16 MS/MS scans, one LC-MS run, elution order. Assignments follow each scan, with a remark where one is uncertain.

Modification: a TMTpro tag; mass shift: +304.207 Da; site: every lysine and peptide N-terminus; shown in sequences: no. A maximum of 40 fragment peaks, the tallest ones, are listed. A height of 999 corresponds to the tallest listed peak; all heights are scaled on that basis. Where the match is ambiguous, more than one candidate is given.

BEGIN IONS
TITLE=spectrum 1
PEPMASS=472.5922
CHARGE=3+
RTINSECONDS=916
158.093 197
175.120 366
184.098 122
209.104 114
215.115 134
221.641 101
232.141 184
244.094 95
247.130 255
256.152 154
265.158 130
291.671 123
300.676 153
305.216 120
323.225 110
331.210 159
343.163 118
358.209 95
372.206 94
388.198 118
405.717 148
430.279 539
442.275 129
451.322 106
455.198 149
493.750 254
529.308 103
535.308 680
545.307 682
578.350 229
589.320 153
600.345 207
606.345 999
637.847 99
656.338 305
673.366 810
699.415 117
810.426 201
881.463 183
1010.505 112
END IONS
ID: TEAHQDVVGR (confidence 99%)
Identified fragments: y1 175.120, y2 232.141, y3 331.210, y4 430.279, y5 545.307, y6 673.366, y7 810.426, y7++ 405.717, y8 881.463, y9 1010.505, b2 535.308, b3 606.345, b4++ 372.206, b6++ 493.750, y1-NH3 158.093, y2-NH3 215.115, y6-NH3 656.338, a3 578.350, internal AH 209.104, internal QD 244.094, internal QDV 343.163, intact tag 305.216

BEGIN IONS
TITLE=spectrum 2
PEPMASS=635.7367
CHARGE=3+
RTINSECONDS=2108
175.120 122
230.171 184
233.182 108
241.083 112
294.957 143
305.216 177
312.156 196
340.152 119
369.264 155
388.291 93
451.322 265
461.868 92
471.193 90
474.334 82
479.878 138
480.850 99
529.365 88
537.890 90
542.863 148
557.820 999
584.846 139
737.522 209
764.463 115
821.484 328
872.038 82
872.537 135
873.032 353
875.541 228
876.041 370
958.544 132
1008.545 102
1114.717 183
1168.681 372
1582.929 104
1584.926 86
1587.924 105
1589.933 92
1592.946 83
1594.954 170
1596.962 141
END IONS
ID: KPLHGGQQK (confidence 99%)
Identified fragments: y1 451.322, y4 764.463, y5 821.484, y6 958.544, y8 1168.681, y8++ 584.846, b1 737.522, b1++ 369.264, b3++ 474.334, b4++ 542.863, intact tag 305.216

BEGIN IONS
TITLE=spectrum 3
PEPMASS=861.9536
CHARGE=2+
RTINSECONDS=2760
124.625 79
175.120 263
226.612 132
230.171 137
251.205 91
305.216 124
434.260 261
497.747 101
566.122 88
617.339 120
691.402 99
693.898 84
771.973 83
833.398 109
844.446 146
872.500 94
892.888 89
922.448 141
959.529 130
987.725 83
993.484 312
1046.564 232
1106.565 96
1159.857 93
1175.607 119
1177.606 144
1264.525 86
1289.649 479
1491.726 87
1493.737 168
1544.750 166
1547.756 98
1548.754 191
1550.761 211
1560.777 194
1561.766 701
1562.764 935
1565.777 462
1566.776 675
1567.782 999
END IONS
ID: EGGESSAALATAQAR (confidence 99%)
Identified fragments: y1 175.120, y6 617.339, y9 872.500, y10 959.529, y11 1046.564, y12 1175.607, y14 1289.649, b1 434.260, b7 922.448, b8 993.484, b9 1106.565, b10 1177.606, b6-H2O 833.398, intact tag 305.216

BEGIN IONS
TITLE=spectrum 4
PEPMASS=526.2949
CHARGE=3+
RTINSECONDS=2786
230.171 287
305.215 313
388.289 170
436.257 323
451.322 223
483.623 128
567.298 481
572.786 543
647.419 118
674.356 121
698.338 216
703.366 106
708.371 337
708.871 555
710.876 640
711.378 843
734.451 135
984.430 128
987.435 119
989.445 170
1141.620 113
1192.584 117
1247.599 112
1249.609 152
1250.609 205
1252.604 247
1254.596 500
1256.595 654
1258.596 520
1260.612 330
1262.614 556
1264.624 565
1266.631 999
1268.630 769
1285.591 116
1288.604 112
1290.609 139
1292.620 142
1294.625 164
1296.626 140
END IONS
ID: MMMQSGRK (confidence 90%)
Identified fragments: y1 451.322, y7 1141.620, b1 436.257, b2 567.298, b3 698.338, y3-NH3 647.419, y4-NH3 734.451, intact tag 305.215

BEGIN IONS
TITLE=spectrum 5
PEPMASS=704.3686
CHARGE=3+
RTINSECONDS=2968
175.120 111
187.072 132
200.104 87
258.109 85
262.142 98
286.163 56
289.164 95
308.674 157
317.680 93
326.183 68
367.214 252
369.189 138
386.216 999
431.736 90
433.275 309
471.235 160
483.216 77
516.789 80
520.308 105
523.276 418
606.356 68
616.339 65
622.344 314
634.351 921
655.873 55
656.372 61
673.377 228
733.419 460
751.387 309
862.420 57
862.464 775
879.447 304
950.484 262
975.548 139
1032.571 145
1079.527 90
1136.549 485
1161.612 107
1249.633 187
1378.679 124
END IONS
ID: QSNVELGEAQEVHPGGR (confidence 99%)
Identified fragments: y1 175.120, y3 289.164, y4 386.216, y5 523.276, y5++ 262.142, y6 622.344, y7 751.387, y8 879.447, y9 950.484, y10 1079.527, y11 1136.549, y12 1249.633, y13 1378.679, b1 433.275, b2 520.308, b3 634.351, b4 733.419, b5 862.464, b6 975.548, b7 1032.571, b8 1161.612, y4-NH3 369.189, y8-NH3 862.420, b3-H2O 616.339, a3 606.356, internal GE 187.072, internal AQ 200.104, internal QE 258.109

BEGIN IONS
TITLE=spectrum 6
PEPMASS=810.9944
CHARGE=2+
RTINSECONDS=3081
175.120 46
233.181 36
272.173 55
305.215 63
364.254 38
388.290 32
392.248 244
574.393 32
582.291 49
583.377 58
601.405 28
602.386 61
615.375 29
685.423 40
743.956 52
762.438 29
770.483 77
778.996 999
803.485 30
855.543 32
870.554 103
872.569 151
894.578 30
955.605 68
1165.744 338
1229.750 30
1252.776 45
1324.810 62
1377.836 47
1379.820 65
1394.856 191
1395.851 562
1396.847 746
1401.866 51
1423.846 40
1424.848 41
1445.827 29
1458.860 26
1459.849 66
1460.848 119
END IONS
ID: SPLM(ox)PAKPR (confidence 90%)
Identified fragments: y1 175.120, y2 272.173, y5 872.569, y8 1229.750, y8++ 615.375, b1 392.248, b3 602.386, y5-NH3 855.543, y6-CH4SO 955.605, y8-CH4SO 1165.744, y8-CH4SO++ 583.377, b4-CH4SO 685.423, a1 364.254, a3 574.393, precursor-CH4SO++ 778.996, intact tag 305.215

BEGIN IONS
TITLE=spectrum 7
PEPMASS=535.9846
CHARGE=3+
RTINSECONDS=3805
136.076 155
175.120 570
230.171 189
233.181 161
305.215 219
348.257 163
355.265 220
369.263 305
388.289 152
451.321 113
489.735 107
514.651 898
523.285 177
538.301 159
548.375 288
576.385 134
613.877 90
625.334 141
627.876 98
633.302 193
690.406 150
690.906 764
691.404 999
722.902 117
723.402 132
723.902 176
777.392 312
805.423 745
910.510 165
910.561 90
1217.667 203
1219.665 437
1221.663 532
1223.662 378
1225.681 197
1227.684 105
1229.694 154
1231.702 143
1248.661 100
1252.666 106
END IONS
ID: KPM(ox)SSYLR (confidence 90%)
Identified fragments: y1 175.120, y4 538.301, y5 625.334, b1++ 369.263, y7-CH4SO 805.423, precursor-CH4SO+++ 514.651, imm(Y) 136.076, intact tag 305.215

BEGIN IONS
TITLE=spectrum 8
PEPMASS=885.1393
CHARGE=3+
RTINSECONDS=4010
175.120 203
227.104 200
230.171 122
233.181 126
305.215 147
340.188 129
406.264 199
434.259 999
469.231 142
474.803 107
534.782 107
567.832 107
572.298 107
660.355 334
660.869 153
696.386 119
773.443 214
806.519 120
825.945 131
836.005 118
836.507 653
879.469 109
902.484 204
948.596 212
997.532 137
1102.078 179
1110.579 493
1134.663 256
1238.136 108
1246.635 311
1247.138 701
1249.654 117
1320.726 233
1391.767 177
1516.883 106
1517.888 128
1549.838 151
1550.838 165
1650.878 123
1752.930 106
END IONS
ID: EPELETTGTAGEGEAAAAGKR (confidence 99%)
Identified fragments: y1 175.120, y5 806.519, y7 948.596, y7++ 474.803, y9 1134.663, y9++ 567.832, y11 1320.726, y11++ 660.869, y12 1391.767, y12++ 696.386, y14 1549.838, y15 1650.878, y15++ 825.945, y18++ 997.532, y20++ 1110.579, b1 434.259, b3 660.355, b4 773.443, b5 902.484, y20-NH3++ 1102.078, a1 406.264, precursor-NH3+++ 879.469, internal PE 227.104, internal PEL 340.188, internal PELE 469.231, intact tag 305.215, y14 13C 1550.838

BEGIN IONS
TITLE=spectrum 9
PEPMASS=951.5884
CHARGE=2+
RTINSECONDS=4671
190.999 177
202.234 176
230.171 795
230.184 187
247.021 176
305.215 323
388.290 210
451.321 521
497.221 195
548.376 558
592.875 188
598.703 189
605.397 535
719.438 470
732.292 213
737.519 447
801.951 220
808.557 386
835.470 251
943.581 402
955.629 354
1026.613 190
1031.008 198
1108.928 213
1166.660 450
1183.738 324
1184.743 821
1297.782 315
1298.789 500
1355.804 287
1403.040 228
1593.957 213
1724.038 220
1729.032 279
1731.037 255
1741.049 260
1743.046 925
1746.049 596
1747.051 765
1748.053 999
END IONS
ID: KAFLDNGPK (confidence 99%)
Identified fragments: y1 451.321, y2 548.376, y3 605.397, y4 719.438, b1 737.519, b2 808.557, b3 955.629, b5 1183.738, b6 1297.782, intact tag 305.215, b6 13C 1298.789

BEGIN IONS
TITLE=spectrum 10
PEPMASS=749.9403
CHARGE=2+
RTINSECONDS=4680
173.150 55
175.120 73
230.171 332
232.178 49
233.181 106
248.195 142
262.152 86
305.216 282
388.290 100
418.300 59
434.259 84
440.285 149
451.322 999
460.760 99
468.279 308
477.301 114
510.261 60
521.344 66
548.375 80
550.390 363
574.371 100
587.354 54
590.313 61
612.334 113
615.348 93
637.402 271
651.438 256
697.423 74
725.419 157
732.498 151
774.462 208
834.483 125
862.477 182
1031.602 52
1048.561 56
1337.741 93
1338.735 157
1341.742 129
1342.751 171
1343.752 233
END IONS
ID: YGSLHWK (confidence 98%)
Identified fragments: y1 451.322, y2 637.402, y3 774.462, y6 1031.602, b1 468.279, b3 612.334, b4 725.419, b5 862.477, b6 1048.561, a1 440.285, a4 697.423, a5 834.483, intact tag 305.216

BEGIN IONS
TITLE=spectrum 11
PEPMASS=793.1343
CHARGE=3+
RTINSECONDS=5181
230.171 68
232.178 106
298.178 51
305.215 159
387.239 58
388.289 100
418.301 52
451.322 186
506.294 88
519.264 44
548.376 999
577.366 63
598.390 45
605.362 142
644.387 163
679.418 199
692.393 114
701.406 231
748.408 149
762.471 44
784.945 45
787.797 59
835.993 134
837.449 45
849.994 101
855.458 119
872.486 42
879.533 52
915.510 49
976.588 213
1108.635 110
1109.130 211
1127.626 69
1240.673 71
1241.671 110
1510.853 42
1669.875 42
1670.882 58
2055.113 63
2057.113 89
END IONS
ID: SNVSYKNPSLMPK (confidence 99%)
Identified fragments: y1 451.322, y2 548.376, y3 679.418, y5 879.533, y6 976.588, b2 506.294, b3 605.362, b4 692.393, b5 855.458, b6++ 644.387, b7++ 701.406, b10++ 849.994, b11++ 915.510, b5-H2O 837.449, a3 577.366, internal PSL 298.178, intact tag 305.215

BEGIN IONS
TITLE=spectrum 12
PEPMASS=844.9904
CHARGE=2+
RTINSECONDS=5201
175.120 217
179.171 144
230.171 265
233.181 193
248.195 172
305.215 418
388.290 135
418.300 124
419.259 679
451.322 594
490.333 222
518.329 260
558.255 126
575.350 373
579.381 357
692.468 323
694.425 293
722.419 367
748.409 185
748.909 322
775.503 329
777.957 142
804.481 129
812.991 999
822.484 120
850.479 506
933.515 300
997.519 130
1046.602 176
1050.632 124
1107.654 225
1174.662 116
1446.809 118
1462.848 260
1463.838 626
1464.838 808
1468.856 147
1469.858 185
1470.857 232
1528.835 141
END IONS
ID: NVGFQM(ox)LQK (confidence 99%)
Identified fragments: y1 451.322, y2 579.381, y3 692.468, b1 419.259, b2 518.329, b3 575.350, b4 722.419, b5 850.479, b6 997.519, y4-CH4SO 775.503, y4-NH3 822.484, y6-CH4SO 1050.632, y7-CH4SO 1107.654, b6-CH4SO 933.515, b7-CH4SO 1046.602, b8-CH4SO 1174.662, a2 490.333, a4 694.425, precursor-CH4SO++ 812.991, intact tag 305.215

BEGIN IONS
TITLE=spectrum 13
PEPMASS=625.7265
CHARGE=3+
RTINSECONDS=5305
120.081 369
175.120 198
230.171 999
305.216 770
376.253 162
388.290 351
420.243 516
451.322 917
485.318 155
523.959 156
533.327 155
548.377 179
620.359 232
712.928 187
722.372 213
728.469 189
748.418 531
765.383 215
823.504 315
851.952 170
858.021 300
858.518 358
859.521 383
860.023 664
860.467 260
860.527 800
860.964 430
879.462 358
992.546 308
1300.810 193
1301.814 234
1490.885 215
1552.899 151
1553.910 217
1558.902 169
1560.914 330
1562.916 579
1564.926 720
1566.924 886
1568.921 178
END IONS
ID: DLSQMLKK (confidence 99%)
Identified fragments: y1 451.322, y7++ 728.469, b1 420.243, b2 533.327, b3 620.359, b4 748.418, b5 879.462, b6 992.546, b7++ 712.928, intact tag 305.216

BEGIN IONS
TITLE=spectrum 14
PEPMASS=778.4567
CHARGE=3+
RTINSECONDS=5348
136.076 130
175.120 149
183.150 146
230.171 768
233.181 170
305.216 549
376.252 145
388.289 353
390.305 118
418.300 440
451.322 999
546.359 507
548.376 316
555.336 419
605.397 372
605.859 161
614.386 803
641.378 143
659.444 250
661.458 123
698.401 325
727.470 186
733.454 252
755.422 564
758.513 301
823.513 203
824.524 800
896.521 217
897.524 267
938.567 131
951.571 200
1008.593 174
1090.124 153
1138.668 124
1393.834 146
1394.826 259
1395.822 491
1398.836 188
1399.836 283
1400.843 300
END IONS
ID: AKWDTANNPLYK (confidence 99%)
Identified fragments: y1 451.322, y2 614.386, y3 727.470, y4 824.524, y5 938.567, b1 376.252, b4++ 555.336, b5++ 605.859, b6++ 641.378, b7++ 698.401, b8++ 755.422, imm(Y) 136.076, intact tag 305.216

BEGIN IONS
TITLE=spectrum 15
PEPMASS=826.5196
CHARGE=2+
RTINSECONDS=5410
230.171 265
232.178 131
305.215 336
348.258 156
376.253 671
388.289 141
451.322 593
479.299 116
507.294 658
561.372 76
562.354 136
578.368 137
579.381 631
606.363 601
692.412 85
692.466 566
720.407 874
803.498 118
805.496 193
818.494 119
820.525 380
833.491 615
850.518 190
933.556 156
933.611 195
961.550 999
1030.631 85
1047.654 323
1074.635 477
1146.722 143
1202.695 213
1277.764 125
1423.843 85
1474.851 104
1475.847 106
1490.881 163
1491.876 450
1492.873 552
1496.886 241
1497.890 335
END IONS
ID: SLLTGPSQLK (confidence 30%); or SLLTGPSLQK (confidence 30%); or QALTIELQK (confidence 5%)
Identified fragments for the leading candidate: y1 451.322, y3 692.466, y6 933.556, intact tag 305.215

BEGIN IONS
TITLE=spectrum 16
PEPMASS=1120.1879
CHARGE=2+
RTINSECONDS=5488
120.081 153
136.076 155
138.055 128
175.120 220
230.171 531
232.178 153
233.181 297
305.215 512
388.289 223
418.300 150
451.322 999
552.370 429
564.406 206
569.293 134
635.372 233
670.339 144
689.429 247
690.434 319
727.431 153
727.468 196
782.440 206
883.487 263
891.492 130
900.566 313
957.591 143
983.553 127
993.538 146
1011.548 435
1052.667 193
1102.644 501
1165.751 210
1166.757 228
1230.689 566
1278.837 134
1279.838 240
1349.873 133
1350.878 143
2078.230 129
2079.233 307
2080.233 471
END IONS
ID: SKVELIAYFEK (confidence 99%)
Identified fragments: y1 451.322, y3 727.431, b4 1052.667, b5 1165.751, b6 1278.837, b7 1349.873, imm(F) 120.081, imm(Y) 136.076, intact tag 305.215, b5 13C 1166.757, b7 13C 1350.878

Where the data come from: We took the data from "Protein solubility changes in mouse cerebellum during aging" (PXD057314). The sample material stems from Mus musculus. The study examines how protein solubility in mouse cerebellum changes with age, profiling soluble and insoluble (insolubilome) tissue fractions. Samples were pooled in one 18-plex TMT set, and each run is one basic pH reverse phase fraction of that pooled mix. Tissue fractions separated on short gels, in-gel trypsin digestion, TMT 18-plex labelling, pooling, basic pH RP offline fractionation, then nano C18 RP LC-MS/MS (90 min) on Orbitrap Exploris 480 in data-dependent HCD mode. Conditions of this sample: run type: fraction series; material: cerebellum; fraction: 30. The proteins had been digested by trypsin. MS/MS on Orbitrap Exploris 480, fragmentation by HCD.